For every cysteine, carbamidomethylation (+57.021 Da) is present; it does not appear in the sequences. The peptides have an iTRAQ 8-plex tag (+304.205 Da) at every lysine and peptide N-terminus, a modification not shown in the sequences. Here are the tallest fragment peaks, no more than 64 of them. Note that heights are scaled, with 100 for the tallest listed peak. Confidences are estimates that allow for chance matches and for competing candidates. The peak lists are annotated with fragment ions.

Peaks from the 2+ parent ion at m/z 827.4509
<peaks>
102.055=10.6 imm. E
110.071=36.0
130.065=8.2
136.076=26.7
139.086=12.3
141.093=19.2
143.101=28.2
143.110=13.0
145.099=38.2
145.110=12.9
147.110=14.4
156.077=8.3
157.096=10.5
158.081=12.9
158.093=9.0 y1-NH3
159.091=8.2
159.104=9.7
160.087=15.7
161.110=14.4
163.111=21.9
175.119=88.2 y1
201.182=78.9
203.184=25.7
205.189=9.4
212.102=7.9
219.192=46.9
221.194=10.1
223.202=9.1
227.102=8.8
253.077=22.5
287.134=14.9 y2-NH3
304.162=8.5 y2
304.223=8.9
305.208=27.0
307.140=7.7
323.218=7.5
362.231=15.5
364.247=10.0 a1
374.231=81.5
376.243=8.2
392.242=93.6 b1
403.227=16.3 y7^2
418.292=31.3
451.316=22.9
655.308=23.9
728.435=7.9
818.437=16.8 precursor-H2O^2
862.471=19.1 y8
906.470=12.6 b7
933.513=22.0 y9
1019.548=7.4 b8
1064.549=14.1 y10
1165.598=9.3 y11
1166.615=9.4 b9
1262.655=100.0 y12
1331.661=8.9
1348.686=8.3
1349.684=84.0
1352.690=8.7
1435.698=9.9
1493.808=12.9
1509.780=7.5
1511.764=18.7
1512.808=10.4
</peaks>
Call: SPTMAGGLFAIER
ID confidence: 0.99
PTMs: only the fixed ones
Molecular formula: C66[13C]7H120N19[15N]O21S
Calculated monoisotopic mass: 1652.8863 Da
Error: +0.6 ppm
Explained intensity: 33%
Bond coverage: 11 of 12
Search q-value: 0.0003
Order not shown by the fragments: A10-I11

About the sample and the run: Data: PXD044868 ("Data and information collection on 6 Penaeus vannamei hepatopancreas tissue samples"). The biological source of the sample is Penaeus vannamei. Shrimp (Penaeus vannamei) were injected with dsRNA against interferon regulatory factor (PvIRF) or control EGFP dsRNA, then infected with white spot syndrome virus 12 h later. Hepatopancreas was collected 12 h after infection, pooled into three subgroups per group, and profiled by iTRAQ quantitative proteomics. Sample conditions: material: hepatopancreas; treatment: white spot syndrome virus infection; time: 12 h post infection. The proteins underwent trypsin digestion. The data come from Q Exactive HF.